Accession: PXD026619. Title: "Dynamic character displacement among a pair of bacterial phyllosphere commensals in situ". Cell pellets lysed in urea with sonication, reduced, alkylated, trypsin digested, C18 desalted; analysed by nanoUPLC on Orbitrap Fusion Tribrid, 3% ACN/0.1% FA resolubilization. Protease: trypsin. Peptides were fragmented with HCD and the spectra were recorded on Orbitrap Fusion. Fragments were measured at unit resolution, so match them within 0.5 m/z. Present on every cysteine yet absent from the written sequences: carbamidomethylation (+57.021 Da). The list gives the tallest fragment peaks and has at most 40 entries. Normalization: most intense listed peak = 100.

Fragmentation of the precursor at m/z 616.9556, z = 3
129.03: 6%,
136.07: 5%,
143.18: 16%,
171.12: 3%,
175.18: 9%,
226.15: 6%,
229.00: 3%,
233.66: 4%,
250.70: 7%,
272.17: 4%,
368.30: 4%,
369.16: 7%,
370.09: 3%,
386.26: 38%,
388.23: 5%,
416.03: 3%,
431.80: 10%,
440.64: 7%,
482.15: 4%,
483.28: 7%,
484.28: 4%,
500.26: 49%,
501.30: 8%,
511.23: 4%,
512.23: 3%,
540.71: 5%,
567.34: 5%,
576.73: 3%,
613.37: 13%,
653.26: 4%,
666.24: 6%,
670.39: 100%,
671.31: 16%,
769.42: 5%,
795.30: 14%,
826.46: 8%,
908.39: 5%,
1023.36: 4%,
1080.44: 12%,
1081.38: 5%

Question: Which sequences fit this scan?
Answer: YSHYDELDGVGINPNR (prob. 99%)

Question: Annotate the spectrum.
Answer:
175.18	y(1)
250.70	y(4)(2+)
272.17	y(2)-NH3
368.30	y(3)-H2O
369.16	y(3)-NH3
386.26	y(3)
388.23	b(3)
483.28	y(4)-NH3
500.26	y(4)
501.30	y(4) 13C
540.71	b(9)(2+)
613.37	y(5)
653.26	y(6)-NH3
666.24	b(5)
670.39	y(6)
671.31	y(6) 13C
769.42	y(7)
795.30	b(6)
826.46	y(8)
908.39	b(7)
1023.36	b(8)
1080.44	b(9)
1081.38	b(9) 13C

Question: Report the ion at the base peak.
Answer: The signal at m/z 670.39 corresponds to y(6), namely the last 6 residues (GINPNR), charge 1+.